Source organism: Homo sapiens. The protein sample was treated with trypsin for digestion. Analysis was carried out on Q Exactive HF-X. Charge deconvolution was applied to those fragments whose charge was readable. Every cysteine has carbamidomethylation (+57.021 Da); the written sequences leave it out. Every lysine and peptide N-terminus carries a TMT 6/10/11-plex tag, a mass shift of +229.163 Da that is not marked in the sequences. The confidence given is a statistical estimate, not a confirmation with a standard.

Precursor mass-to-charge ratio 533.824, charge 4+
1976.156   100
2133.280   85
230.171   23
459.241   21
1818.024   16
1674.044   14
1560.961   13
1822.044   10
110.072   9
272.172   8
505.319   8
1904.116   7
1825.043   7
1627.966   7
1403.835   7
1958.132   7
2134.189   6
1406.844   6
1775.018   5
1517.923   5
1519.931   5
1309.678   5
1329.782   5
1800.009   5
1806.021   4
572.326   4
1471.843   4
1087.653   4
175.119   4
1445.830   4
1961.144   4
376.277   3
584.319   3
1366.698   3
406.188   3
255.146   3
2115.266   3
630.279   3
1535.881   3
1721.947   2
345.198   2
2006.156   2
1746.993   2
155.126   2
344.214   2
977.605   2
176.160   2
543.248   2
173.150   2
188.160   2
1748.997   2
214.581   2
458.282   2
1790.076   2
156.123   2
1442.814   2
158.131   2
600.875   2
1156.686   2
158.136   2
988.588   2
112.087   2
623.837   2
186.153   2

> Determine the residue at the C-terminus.
Lysine (K).

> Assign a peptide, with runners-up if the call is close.
NDIPKEKDEK, probability 0.99

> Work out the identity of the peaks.
230.171  cleaved tag
344.214  b1
376.277  y1
459.241  b2
505.319  y2
572.326  b3
977.605  y4
1560.961  y7
1627.966  b8
1674.044  y8

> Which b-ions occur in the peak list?
b1, b2, b3 and b8.

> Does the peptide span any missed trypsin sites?
2 found, after K5 and K7.